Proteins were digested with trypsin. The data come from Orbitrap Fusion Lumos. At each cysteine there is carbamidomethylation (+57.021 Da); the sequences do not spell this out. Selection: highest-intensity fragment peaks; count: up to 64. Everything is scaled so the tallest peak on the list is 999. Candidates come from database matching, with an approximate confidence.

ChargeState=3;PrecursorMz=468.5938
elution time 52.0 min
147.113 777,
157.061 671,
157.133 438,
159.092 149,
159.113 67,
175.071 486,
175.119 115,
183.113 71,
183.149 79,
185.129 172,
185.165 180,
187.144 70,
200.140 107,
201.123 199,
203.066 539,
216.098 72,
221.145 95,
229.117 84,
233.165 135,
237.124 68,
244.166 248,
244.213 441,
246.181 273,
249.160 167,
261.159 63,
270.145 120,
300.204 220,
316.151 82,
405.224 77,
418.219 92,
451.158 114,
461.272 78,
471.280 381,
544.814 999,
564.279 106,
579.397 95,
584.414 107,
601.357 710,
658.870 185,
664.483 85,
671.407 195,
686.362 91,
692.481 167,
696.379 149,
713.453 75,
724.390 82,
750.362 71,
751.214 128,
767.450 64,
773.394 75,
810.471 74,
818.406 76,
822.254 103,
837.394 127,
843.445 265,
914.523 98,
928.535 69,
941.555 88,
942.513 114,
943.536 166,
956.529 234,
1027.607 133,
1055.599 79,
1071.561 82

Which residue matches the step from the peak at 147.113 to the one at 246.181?
The spacing of 99.068 matches valine (V), whose residue mass is 99.068.

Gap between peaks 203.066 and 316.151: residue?
The peaks are 113.085 apart, matching leucine or isoleucine (L/I) with residue mass 113.084.

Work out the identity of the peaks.
147.113: y1, 246.181: y2, 461.272: y4, 671.407: y6, 941.555: y8, 471.280: y8 2+, 544.814: y9 2+, 601.357: y10 2+, 658.870: y11 2+, 203.066: b2, 316.151: b3, 175.071: a2, 183.113: internal-LS-H2O, 201.123: internal-LS, 216.098: internal-SQ, 229.117: internal-DL, 233.165: internal-LF-CO, 261.159: internal-LF, 418.219: internal-FNR

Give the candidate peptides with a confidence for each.
1. SDLFNRPLSQVK	firm

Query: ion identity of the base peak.
m/z 544.814 is assigned as y9 2+, that is, the last 9 residues (FNRPLSQVK), charge 2+.

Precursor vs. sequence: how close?
Calculation gives m/z 468.5929, hence an error of +1.9 ppm.